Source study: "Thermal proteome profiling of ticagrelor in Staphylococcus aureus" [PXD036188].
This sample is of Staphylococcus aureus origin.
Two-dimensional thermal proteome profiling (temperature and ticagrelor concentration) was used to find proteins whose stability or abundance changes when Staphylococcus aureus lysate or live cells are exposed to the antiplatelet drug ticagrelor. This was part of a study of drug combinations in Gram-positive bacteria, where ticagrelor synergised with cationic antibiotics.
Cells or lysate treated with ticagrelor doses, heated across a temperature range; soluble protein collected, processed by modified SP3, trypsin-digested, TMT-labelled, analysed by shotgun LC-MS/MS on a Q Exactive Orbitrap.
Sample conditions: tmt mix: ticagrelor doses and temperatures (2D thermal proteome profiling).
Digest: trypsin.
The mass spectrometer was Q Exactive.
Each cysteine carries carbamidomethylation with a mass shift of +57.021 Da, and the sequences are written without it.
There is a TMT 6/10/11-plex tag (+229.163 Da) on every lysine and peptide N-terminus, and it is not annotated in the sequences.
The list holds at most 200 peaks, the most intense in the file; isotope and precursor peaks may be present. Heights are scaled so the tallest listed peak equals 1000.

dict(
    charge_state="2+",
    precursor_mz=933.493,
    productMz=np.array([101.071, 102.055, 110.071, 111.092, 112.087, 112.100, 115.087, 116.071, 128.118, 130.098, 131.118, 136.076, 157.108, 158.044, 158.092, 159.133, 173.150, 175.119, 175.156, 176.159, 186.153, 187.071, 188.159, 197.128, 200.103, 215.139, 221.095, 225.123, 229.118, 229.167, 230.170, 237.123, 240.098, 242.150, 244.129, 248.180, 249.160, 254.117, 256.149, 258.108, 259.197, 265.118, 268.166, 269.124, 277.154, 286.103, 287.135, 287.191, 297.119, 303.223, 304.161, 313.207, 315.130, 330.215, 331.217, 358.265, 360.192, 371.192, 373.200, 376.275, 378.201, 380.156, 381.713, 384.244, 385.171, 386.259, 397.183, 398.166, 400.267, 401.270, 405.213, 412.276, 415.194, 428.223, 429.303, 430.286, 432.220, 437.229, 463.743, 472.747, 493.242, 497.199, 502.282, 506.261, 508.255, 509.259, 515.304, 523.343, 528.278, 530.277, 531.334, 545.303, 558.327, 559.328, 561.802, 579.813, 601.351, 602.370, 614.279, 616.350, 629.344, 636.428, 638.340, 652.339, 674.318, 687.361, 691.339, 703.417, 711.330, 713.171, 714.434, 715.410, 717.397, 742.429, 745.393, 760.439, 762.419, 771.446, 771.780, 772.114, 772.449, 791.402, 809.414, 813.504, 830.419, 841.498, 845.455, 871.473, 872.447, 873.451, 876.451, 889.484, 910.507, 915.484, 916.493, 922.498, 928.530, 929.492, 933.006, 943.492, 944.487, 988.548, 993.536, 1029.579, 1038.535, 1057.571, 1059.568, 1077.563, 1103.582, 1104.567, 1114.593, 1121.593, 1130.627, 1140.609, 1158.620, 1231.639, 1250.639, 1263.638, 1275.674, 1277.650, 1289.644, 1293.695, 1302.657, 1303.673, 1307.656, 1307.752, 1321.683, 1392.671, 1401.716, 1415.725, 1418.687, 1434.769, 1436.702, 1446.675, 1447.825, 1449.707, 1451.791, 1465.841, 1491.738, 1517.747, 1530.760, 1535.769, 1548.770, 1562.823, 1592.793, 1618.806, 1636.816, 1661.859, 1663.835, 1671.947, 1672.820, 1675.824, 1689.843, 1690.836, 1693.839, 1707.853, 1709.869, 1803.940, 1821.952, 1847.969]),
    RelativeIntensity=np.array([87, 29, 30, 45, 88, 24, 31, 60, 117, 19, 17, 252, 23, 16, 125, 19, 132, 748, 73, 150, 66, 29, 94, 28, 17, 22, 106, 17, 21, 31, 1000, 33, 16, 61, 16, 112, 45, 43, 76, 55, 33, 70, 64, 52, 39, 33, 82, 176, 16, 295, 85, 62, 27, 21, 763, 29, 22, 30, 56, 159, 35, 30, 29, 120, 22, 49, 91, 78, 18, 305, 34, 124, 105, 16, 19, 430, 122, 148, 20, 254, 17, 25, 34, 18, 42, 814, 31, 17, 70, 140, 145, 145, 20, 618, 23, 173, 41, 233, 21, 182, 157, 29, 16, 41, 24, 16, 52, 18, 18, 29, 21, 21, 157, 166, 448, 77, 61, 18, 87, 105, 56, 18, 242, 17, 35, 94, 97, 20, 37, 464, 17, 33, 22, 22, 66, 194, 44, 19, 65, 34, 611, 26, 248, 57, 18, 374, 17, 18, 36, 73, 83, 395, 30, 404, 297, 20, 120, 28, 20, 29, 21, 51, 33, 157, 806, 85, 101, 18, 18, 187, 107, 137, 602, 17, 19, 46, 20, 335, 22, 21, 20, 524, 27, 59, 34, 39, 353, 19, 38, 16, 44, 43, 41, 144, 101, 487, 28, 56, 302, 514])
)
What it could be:
1) TVEGEQALTYLQER (confident)
Elemental formula: C78[13C]4H133N20[15N]O28 | Calculated mass: 1864.9733 Da | Explained intensity: 58% | Stretches of unproven order: none
Annotated peaks: 175.119 (y1), 304.161 (y2), 432.220 (y3), 545.303 (y4), 809.414 (y6), 922.498 (y7), 993.536 (y8), 1121.593 (y9), 1250.639 (y10), 1307.656 (y11), 1436.702 (y12), 1535.769 (y13), 331.217 (b1), 430.286 (b2), 559.328 (b3), 616.350 (b4), 745.393 (b5), 873.451 (b6), 944.487 (b7), 1057.571 (b8), 1158.620 (b9), 1321.683 (b10), 1434.769 (b11), 1562.823 (b12), 157.108 (y1-H2O), 158.092 (y1-NH3), 287.135 (y2-NH3), 415.194 (y3-NH3), 528.278 (y4-NH3), 691.339 (y5-NH3), 791.402 (y6-H2O), 1103.582 (y9-H2O), 1104.567 (y9-NH3), 1289.644 (y11-H2O), 1418.687 (y12-H2O), 1517.747 (y13-H2O), 412.276 (b2-H2O), 1140.609 (b9-H2O), 1303.673 (b10-H2O), 303.223 (a1), 531.334 (a3), 717.397 (a5), 845.455 (a6), 916.493 (a7), 1029.579 (a8), 1130.627 (a9), 1293.695 (a10), 187.071 (int EG), 197.128 (int LT-H2O), 200.103 (int QA), 215.139 (int LT), 229.118 (int VE), 237.123 (int TY-CO), 240.098 (int EQ-H2O), 242.150 (int LQ), 249.160 (int YL-CO), 258.108 (int EQ), 265.118 (int TY), 277.154 (int YL), 297.119 (int GEQ-H2O), 315.130 (int GEQ), 360.192 (int LTY-H2O), 371.192 (int LQE), 378.201 (int LTY), 405.213 (int YLQ), 506.261 (int TYLQ), 101.071 (immonium Q), 102.055 (immonium E), 112.087 (immonium R-NH3), 136.076 (immonium Y), 230.170 (tag ion)